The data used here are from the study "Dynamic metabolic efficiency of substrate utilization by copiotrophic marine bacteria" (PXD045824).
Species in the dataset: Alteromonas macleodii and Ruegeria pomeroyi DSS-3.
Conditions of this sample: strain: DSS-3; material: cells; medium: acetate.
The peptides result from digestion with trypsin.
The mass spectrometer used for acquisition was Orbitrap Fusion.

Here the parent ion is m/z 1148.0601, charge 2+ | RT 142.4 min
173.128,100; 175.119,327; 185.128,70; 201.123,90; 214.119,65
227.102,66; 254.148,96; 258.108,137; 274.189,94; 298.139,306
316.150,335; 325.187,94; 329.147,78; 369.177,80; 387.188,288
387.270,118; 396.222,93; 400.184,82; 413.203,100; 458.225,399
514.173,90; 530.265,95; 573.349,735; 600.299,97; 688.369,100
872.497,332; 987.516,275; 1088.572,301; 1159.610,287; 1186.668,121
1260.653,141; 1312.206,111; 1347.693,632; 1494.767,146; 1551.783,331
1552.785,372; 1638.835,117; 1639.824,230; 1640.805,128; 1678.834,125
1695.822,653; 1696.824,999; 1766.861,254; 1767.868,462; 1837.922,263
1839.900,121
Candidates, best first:
  DSLAAAAGSGFSTATDLADWLVR | 99%
Mods: none | Intensity explained: 84% | Precursor neutral mass: 2294.106 Da | Order not shown by the fragments: D1-L3, L17-A18
Ion assignments: 173.128 -> int. SL-CO, 175.119 -> y(1), 185.128 -> int. LA, 201.123 -> int. SL, 214.119 -> int. AAA, 274.189 -> y(2), 298.139 -> b(3)-H2O, 316.150 -> b(3), 369.177 -> b(4)-H2O, 387.188 -> b(4), 387.270 -> y(3), 458.225 -> b(5), 573.349 -> y(4), 600.299 -> b(7), 688.369 -> y(5), 872.497 -> y(7), 987.516 -> y(8), 1088.572 -> y(9), 1159.610 -> y(10), 1260.653 -> y(11), 1347.693 -> y(12), 1494.767 -> y(13), 1551.783 -> y(14), 1552.785 -> y(14) iso1, 1638.835 -> y(15), 1678.834 -> y(16)-NH3, 1695.822 -> y(16), 1696.824 -> y(16) iso1, 1766.861 -> y(17), 1767.868 -> y(17) iso1, 1837.922 -> y(18)